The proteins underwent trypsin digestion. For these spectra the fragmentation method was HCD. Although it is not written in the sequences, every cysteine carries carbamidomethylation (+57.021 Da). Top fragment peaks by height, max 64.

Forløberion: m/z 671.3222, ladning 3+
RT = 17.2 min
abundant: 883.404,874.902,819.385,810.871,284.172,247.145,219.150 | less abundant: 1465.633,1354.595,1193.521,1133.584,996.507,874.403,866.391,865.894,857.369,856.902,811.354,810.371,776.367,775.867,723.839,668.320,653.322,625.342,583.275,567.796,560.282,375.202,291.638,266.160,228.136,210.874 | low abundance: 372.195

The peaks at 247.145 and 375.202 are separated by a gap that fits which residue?
The difference is 128.057, which corresponds to glutamine (Q), residue mass 128.059.

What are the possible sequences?
FVQSSQSDHEEINNLHK - high, 99%

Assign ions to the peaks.
a2+ = 219.150 | y15-NH3++ = 874.902 | y2+ = 284.172 | y14++ = 819.385 | b2+ = 247.145 | y14-NH3++ = 810.871 | y15++ = 883.404 | y13++ isotope = 776.367 | y11++ = 668.320 | y15-H2O++ = 874.403 | y13++ = 775.867 | y2-H2O+ = 266.160 | y8+ = 996.507 | y9+ = 1133.584 | y14-H2O++ = 810.371 | b3+ = 375.202 | y12-NH3++ = 723.839 | int VQ = 228.136 | y5+ = 625.342

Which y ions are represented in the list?
y2, y5, y8, y9, y11, y13, y14 and y15.

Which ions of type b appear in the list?
b2 and b3.